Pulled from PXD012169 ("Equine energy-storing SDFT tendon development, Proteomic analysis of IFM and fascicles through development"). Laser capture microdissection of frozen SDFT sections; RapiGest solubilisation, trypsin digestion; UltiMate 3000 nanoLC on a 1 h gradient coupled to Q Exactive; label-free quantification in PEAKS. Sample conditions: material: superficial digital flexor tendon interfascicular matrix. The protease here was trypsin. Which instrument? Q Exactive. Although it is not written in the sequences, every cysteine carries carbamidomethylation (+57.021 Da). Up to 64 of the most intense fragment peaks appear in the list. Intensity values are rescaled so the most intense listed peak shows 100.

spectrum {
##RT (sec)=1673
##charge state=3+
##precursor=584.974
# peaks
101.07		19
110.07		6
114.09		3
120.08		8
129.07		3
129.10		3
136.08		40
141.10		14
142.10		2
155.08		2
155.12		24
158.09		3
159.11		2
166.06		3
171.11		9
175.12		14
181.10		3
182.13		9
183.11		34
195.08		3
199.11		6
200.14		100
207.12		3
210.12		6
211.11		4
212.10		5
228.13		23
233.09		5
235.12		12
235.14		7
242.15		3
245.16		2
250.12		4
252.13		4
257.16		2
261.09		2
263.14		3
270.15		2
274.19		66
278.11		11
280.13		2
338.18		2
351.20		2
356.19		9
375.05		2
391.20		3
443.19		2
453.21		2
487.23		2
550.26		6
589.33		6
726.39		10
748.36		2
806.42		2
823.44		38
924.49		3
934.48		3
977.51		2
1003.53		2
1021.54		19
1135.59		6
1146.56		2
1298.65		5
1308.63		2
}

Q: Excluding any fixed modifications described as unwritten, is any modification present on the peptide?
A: The answer is no.

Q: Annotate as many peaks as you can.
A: 175.12 is y1 +R | 274.19 is y2 +V | 589.33 is y5 +SLD | 726.39 is y6 +H | 823.44 is y7 +P | 924.49 is y8 +T | 1021.54 is y9 +P | 1135.59 is y10 +N | 1298.65 is y11 +Y | 228.13 is b2 +NI | 356.19 is b3 +Q | 158.09 is y1-NH3 | 257.16 is y2-NH3 | 806.42 is y7-NH3 | 1003.53 is y9-H2O | 210.12 is b2-H2O | 211.11 is b2-NH3 | 338.18 is b3-H2O | 200.14 is a2 | 171.11 is int. PT-CO | 181.10 is int. PT-H2O | 199.11 is int. PT | 207.12 is int. PH-CO | 212.10 is int. NP | 235.12 is int. PH | 235.14 is int. VY-CO | 242.15 is int. IQ | 250.12 is int. YN-CO | 263.14 is int. VY | 278.11 is int. YN | 391.20 is int. QVY | 453.21 is int. HSLD | 550.26 is int. PHSLD | 101.07 is Imm-Q | 110.07 is Imm-H | 136.08 is Imm-Y

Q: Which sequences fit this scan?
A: NIQVYNPTPHSLDVR (confident, 99%)

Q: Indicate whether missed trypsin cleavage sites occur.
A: Missed sites: 0.

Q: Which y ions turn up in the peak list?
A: y1, y2, y5, y6, y7, y8, y9, y10 and y11.